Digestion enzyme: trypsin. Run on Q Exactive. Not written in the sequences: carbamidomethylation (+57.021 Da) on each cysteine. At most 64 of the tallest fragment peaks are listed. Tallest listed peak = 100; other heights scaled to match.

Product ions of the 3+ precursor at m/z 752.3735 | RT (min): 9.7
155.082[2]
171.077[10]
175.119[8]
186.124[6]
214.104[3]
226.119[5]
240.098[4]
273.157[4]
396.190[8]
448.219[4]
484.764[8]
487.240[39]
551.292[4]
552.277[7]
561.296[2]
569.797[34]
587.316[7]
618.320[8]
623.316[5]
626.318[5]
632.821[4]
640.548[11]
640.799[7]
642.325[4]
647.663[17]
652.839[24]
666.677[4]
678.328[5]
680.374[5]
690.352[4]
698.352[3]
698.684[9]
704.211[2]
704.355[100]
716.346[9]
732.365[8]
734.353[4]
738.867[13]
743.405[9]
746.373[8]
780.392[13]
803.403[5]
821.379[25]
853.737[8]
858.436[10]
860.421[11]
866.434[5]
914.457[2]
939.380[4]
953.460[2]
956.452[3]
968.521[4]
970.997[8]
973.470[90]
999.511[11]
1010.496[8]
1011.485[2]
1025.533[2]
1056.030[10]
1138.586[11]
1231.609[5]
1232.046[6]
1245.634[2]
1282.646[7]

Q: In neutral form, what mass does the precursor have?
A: That works out to 2254.099 Da: (m/z − 1.00728) × 3.

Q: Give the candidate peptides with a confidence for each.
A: GSP(ox)GPQGVKGESGKP(ox)GANGLSGER
Match probability: 90%

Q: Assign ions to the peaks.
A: 175.119: y1 +R, 448.219: y4 +SGE, 561.296: y5 +L, 618.320: y6 +G, 732.365: y7 +N, 803.403: y8 +A, 860.421: y9 +G, 973.470: y10 +P(ox), 487.240: y10++, 551.292: y11++ +K, 1245.634: y13 +SG, 623.316: y13++, 716.346: y15++ +GE, 780.392: y16++ +K, 858.436: y18++ +GV, 970.997: y20++ +PQ, 999.511: y21++ +G, 666.677: y21+++, 1056.030: y22++ +P(ox), 704.355: y22+++, 1010.496: b11, 1282.646: b14 +SGK, 698.352: b15++ +P(ox), 956.452: y10-NH3, 240.098: b3-H2O, 678.328: b8-H2O, 632.821: b14-H2O++, 746.373: precursor-H2O+++, 155.082: int GP, 171.077: int P(ox)G, 186.124: int KG, 226.119: int PQ, 273.157: int SGK, 396.190: int P(ox)GPQ, 552.277: int P(ox)GPQGV